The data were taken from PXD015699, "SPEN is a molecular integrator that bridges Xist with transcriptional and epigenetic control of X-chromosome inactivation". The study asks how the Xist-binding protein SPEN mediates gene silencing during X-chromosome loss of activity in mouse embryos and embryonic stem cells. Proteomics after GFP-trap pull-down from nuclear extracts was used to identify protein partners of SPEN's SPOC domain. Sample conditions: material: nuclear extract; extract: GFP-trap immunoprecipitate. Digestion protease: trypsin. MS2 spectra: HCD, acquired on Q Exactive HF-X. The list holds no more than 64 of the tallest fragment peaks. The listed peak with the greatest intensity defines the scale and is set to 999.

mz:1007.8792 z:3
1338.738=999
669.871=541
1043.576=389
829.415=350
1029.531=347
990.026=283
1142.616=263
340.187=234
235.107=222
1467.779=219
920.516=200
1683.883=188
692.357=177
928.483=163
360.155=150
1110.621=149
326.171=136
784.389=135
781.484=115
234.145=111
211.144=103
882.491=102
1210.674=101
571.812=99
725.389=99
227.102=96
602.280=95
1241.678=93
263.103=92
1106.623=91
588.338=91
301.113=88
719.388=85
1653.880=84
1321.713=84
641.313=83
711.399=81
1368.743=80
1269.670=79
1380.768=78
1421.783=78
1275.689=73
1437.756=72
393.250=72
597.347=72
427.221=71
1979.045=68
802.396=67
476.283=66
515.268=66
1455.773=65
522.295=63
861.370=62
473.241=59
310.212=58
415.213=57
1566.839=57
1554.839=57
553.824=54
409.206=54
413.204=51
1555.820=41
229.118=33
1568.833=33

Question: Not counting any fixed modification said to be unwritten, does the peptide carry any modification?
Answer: No, none to report.

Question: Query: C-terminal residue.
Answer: Lysine, written K.

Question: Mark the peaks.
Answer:
234.145: y2+
476.283: y4+
692.357: y6+
829.415: y7+
415.213: y7++
928.483: y8+
1029.531: y9+
515.268: y9++
1142.616: y10+
571.812: y10++
1241.678: y11+
1338.738: y12+
669.871: y12++
1467.779: y13+
1566.839: y14+
1653.880: y15+
1979.045: y18+
990.026: y18++
1110.621: y20++
1210.674: y22++
920.516: y25+++
263.103: b2+
360.155: b3+
473.241: b4+
602.280: b5+
802.396: b7+
1043.576: b9+
522.295: b9++
1269.670: b11+
1368.743: b12+
1455.773: b13+
1554.839: b14+
1683.883: b15+
1321.713: y12-NH3+
725.389: y13-H2O++
784.389: b7-H2O+
1437.756: b13-H2O+
719.388: b13-H2O++
235.107: a2+
211.144: internal PL
227.102: internal PE
229.118: internal EV
310.212: internal PVL
326.171: internal PEV
340.187: internal PLE
413.204: internal PEVS
427.221: internal PLES
641.313: internal PEVSVE

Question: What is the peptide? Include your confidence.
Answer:
1. DFPLESIKLPEVSVEPVLTVHSENKSK (confidence 99%)